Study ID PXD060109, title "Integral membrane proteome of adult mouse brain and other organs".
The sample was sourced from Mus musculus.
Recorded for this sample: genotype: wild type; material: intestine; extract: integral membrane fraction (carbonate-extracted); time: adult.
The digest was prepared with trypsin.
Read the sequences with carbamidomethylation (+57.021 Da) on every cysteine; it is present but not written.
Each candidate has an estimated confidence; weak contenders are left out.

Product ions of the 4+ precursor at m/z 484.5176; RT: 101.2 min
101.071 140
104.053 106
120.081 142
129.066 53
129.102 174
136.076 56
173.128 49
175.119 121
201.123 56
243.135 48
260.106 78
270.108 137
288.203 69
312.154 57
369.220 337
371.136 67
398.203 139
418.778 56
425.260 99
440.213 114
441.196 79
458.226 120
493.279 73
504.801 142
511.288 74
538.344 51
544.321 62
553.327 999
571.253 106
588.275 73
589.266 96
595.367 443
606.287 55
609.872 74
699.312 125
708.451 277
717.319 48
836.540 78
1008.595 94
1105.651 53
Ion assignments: 175.119 -> y1 +R, 288.203 -> y2 +L, 425.260 -> y3 +H, 538.344 -> y4 +L, 595.367 -> y5 +G, 708.451 -> y6 +I, 836.540 -> y7 +K, 418.778 -> y7++, 1008.595 -> y9 +GD, 504.801 -> y9++, 1105.651 -> y10 +P, 553.327 -> y10++, 369.220 -> y10+++, 609.872 -> y11++ +L, 493.279 -> y13+++ +MQ, 458.226 -> b4, 589.266 -> b5 +M, 717.319 -> b6 +Q, 544.321 -> y10-H2O++, 312.154 -> b3-NH3, 440.213 -> b4-H2O, 441.196 -> b4-NH3, 571.253 -> b5-H2O, 699.312 -> b6-H2O, 101.071 -> a1, 173.128 -> internal-SI-CO, 201.123 -> internal-SI, 243.135 -> internal-IE, 260.106 -> internal-MQ, 270.108 -> internal-PGD, 398.203 -> internal-PGDK, 511.288 -> internal-PGDKI, 104.053 -> Imm-M
Shortlist:
1. QSIEMQLPGDKIGLHLR - 0.99
PTMs: none; Theoretical neutral mass: 1934.0408 Da; Backbone bonds with an ion: 12 of 16; Protein's organism: Mus musculus; Neutral mass: 1934.041 Da